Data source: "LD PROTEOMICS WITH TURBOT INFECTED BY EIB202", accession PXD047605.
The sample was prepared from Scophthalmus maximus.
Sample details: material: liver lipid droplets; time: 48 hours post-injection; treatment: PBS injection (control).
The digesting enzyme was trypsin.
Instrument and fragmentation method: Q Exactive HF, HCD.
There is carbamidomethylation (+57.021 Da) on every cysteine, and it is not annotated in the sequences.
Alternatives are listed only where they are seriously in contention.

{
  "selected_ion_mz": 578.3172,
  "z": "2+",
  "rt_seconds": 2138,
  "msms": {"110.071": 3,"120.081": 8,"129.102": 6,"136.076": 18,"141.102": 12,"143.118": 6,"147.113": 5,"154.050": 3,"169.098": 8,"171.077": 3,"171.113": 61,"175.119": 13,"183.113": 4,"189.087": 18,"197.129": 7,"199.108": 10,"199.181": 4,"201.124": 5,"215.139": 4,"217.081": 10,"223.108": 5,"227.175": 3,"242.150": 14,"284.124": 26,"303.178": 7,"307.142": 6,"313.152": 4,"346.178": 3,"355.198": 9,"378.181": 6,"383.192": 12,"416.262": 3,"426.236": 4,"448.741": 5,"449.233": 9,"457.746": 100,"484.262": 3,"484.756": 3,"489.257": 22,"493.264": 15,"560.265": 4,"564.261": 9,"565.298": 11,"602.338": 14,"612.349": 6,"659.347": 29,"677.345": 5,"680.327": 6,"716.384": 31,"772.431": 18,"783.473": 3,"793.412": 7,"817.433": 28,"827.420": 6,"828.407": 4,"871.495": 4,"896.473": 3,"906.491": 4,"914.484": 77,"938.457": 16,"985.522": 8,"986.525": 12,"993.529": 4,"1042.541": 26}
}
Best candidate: LGAPTNLWQR
Certainty: 0.99
Chemical formula: C52H82N16O14
Theoretical neutral mass: 1154.6196 Da
Mass error: +0.2 ppm
Share of listed intensity explained: 60%
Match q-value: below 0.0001
Order not shown by the fragments: none
Fragment matches:
y1 +R: 175.119
y2 +Q: 303.178
y3 +W: 489.257
y4 +L: 602.338
y5 +N: 716.384
y6 +T: 817.433
y7 +P: 914.484
y7²⁺: 457.746
y8 +A: 985.522
y8²⁺: 493.264
y9 +G: 1042.541
b2 +LG: 171.113
b3 +A: 242.150
y7-H2O: 896.473
y7-H2O²⁺: 448.741
y7-NH3²⁺: 449.233
y8-H2O²⁺: 484.262
y8-NH3²⁺: 484.756
a2: 143.118
AP-CO internal: 141.102
AP internal: 169.098
PT internal: 199.108
PTN internal: 313.152
PTNL internal: 426.236
Another precursor seems to contribute: SEGGFIWACK [z=2] - y1 147.113, b2 217.081, y2 307.142, y3 378.181, y4 564.261, y5 677.345, y8 938.457